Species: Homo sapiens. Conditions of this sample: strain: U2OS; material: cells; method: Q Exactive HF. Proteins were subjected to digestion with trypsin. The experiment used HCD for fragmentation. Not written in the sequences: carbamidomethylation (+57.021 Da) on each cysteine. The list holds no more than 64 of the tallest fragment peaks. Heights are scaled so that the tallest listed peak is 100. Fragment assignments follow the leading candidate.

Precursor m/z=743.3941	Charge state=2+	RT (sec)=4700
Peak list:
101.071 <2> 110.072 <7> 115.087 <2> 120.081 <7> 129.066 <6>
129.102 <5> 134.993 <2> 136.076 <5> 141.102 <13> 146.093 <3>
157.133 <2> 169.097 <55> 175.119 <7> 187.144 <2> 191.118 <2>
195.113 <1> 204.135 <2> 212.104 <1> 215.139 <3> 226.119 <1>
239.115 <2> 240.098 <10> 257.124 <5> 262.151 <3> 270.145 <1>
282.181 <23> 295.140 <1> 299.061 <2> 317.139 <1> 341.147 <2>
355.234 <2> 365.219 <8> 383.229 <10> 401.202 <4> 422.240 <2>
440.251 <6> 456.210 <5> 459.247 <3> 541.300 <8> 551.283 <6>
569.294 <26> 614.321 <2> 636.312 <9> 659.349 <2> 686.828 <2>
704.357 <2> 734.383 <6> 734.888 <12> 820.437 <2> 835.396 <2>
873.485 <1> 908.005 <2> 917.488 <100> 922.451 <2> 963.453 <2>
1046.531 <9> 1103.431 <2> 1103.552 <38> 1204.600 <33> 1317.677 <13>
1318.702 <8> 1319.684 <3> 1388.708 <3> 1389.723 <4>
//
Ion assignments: 175.119 y(1), 262.151 y(2), 636.312 y(5), 820.437 y(7), 917.488 y(8), 459.247 y(8)^2, 1046.531 y(9), 1103.552 y(10), 1204.600 y(11), 1317.677 y(12), 659.349 y(12)^2, 169.097 b(2), 282.181 b(3), 383.229 b(4), 440.251 b(5), 569.294 b(6), 365.219 b(4)-18, 422.240 b(5)-18, 551.283 b(6)-18, 141.102 a(2), 355.234 a(4), 541.300 a(6), 734.383 parent-18^2, 187.144 internal-LT-28, 215.139 internal-LT, 401.202 internal-LTGE
First choice: PALTGEPALTCISR - 99%
Modified residues: only the fixed ones | Calculated monoisotopic mass: 1484.7657 Da | Protein: E3 ubiquitin-protein ligase SH3RF2 (SH3RF2, Q8TEC5) | Residues: 574-587 | Protein's organism: Homo sapiens | Precursor neutral mass: 1484.774 Da | Residues whose order the peaks leave open: P1-A2, A8-L9, T10-I12